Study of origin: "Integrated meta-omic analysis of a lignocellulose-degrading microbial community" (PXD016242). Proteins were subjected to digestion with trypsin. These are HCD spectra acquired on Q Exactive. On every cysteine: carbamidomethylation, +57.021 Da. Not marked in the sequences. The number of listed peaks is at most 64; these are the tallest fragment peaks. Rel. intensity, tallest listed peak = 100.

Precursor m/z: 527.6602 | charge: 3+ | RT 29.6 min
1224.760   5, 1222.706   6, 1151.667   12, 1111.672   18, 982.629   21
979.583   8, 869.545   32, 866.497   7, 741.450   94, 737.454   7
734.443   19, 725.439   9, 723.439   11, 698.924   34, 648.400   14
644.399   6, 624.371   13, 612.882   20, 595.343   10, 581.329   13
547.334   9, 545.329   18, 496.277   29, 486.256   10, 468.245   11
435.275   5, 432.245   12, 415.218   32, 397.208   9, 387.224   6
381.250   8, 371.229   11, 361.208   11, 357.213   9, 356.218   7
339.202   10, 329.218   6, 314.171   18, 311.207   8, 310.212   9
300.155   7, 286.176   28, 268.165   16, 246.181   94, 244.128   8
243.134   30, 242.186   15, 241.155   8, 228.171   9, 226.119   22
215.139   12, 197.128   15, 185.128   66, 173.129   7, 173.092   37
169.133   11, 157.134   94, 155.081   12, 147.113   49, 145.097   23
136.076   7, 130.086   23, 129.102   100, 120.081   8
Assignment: LATALEIKPVLADVK
Assignment confidence: 0.99
Chemical formula: C73H129N17O21 | Calculated monoisotopic mass: 1579.9549 Da | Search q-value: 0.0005 | Source protein: Type II secretion system protein E (Cthe_1107, A3DEG0) | Position in protein: 120-134 | Species: Acetivibrio thermocellus | Observed mass: 1579.959 Da
Ion assignments:
y1 +K	147.113
y2 +V	246.181
y3 +D	361.208
y4 +A	432.245
y5 +L	545.329
y6 +V	644.399
y7 +P	741.450
y7++	371.229
y8 +K	869.545
y8++	435.275
y9 +I	982.629
y10 +E	1111.672
y11 +L	1224.760
y11++	612.882
y12++ +A	648.400
y13++ +T	698.924
y14++ +A	734.443
b2 +LA	185.128
b3 +T	286.176
b4 +A	357.213
y1-H2O	129.102
y1-NH3	130.086
y2-H2O	228.171
y4-NH3	415.218
y7-H2O	723.439
y10-H2O++	547.334
y14-H2O++	725.439
b3-H2O	268.165
b4-H2O	339.202
b6-H2O	581.329
a2	157.134
a4	329.218
int(AT-CO)	145.097
int(AT-H2O)	155.081
int(PV-CO)	169.133
int(AT)	173.092
int(PV)	197.128
int(LE-CO)	215.139
int(ATA-H2O)	226.119
int(IK)	242.186
int(LE)	243.134
int(ATA)	244.128
int(LAD)	300.155
int(PVL)	310.212
int(ALE)	314.171
int(LEI)	356.218
int(PVLA)	381.250
int(PVLAD)	496.277
int(PVLADV)	595.343